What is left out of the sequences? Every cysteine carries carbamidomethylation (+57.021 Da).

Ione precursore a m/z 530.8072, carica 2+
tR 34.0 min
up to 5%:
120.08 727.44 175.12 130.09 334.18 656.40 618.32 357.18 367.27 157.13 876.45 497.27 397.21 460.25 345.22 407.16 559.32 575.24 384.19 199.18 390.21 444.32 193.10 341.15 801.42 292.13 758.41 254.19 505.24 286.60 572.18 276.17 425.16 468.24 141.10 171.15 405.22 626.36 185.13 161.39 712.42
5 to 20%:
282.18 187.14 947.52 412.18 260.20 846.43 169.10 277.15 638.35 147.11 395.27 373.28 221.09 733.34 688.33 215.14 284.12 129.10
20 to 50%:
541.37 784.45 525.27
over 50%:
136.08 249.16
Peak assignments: 129.10 (y1-H2O) | 130.09 (y1-NH3) | 136.08 (Y immonium) | 141.10 (internal PA-CO) | 147.11 (y1) | 157.13 (internal AI-CO) | 169.10 (internal PA) | 185.13 (internal AI) | 193.10 (internal YG-CO) | 221.09 (internal YG) | 249.16 (a2) | 260.20 (y2) | 277.15 (b2) | 282.18 (internal PAI) | 284.12 (internal ADP) | 292.13 (internal YGA) | 334.18 (b3) | 341.15 (internal GADP) | 373.28 (y3) | 395.27 (internal PAII) | 397.21 (internal DPAI) | 407.16 (internal YGAD) | 444.32 (y4) | 541.37 (y5) | 656.40 (y6) | 688.33 (b7) | 727.44 (y7) | 784.45 (y8) | 801.42 (b8) | 947.52 (y9)
Top hit: LYGADPAIIK
How sure: 99%
Mods: none | Formula: C50H81N11O14 | Monoisotopic mass: 1059.5964 Da | Error: +3.2 ppm | Bond coverage: 9 of 9 | Neutral mass: 1059.600 Da | Order not shown by the fragments: none

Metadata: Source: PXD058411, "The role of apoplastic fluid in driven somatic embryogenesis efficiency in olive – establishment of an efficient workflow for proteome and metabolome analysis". In terms of species, the sample is from Olea europaea subsp. europaea. Recorded for this sample: strain: cultivar Galega vulgar, embryogenic line; material: conditioned culture medium (secretome). The digesting enzyme was trypsin. Spectra from Orbitrap Exploris 240.